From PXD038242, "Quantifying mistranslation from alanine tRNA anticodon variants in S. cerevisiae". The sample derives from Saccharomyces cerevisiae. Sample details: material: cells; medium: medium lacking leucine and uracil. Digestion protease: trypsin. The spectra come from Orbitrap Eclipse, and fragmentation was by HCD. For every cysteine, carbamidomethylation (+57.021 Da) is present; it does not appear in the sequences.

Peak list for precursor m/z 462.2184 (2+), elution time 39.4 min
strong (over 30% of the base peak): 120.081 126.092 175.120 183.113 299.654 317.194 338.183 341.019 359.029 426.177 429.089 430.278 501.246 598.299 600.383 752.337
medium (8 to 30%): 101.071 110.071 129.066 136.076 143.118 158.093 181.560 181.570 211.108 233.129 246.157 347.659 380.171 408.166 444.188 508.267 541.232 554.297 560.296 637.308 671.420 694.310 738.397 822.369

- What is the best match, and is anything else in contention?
  [-17.0265]-QVDPYYR (0.99)

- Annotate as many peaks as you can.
  y1 at 175.120 | y2 at 338.183 | y3 at 501.246 | y4 at 598.299 | y4++ at 299.654 | b2 at 211.108 | y1-NH3 at 158.093 | a2 at 183.113 | imm. Q at 101.071 | imm. Y at 136.076

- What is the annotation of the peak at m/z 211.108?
  It is b2 at m/z 211.108: the first 2 residues (QV), charge 1+.